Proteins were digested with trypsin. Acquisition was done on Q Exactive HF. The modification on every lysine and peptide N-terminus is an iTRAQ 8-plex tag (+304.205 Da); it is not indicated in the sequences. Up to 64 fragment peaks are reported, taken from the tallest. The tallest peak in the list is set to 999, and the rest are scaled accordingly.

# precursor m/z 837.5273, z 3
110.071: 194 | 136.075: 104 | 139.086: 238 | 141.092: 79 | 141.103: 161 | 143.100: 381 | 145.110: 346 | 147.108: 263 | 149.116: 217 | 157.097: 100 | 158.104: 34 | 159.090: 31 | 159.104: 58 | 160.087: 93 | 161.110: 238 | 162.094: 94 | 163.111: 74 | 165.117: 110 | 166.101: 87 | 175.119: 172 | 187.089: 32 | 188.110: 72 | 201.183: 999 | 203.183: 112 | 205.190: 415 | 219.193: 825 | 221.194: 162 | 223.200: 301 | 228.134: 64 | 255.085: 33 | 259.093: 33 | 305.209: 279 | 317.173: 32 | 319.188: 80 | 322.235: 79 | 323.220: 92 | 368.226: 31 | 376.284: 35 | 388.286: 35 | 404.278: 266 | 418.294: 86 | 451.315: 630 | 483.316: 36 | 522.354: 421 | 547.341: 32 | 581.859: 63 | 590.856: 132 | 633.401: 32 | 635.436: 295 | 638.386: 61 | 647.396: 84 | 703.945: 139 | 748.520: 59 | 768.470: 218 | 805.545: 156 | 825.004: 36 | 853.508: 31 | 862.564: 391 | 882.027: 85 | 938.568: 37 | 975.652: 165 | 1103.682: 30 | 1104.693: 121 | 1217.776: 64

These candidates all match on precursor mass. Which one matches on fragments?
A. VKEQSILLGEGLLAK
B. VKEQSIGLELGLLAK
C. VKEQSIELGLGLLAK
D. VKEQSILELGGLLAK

D, VKEQSILELGGLLAK. How many b and y ions match? 16 for A, 14 for B, 16 for C and 20 for D.

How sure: very high, 99%
Ion assignments: 451.32 -> y1, 522.35 -> y2, 635.44 -> y3, 748.52 -> y4, 805.55 -> y5, 862.56 -> y6, 975.65 -> y7, 1104.69 -> y8, 1217.78 -> y9, 404.28 -> b1, 483.32 -> b3^2+, 547.34 -> b4^2+, 590.86 -> b5^2+, 647.40 -> b6^2+, 703.95 -> b7^2+, 768.47 -> b8^2+, 825.00 -> b9^2+, 853.51 -> b10^2+, 882.03 -> b11^2+, 938.57 -> b12^2+, 581.86 -> b5-H2O^2+, 638.39 -> b6-H2O^2+, 376.28 -> a1, 228.13 -> LGG internal, 305.21 -> tag ion